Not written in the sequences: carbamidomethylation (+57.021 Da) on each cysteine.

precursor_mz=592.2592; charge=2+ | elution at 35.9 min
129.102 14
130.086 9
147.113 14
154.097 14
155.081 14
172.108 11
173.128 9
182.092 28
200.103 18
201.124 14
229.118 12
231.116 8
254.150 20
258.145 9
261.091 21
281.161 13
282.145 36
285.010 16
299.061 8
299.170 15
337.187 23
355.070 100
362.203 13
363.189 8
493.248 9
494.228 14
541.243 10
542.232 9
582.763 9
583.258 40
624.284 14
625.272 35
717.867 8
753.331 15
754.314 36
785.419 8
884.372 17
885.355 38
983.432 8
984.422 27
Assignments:
m/z 147.113: y1 +K
m/z 363.189: y3 +SQ[+0.9840]
m/z 494.228: y4 +M
m/z 625.272: y5 +M
m/z 754.314: y6 +E
m/z 885.355: y7 +M
m/z 984.422: y8 +V
m/z 200.103: b2 +QA
m/z 299.170: b3 +V
m/z 129.102: y1-18
m/z 130.086: y1-17
m/z 258.145: y2-18
m/z 182.092: b2-18
m/z 281.161: b3-18
m/z 282.145: b3-17
m/z 541.243: b5-18
m/z 542.232: b5-17
m/z 172.108: a2
m/z 583.258: parent-18^2
m/z 231.116: int VM
m/z 261.091: int ME
Suggested sequence: QAVMEMMSQ[+0.9840]K (0.99)
Mods: deamidation on Q9
Chemical formula: C47H82N12O17S3
Species: Homo sapiens
Residues whose order the peaks leave open: Q1-A2, S8-Q9

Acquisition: The sample originates from Homo sapiens. Proteins were cut into peptides with trypsin. Fragmentation used: HCD.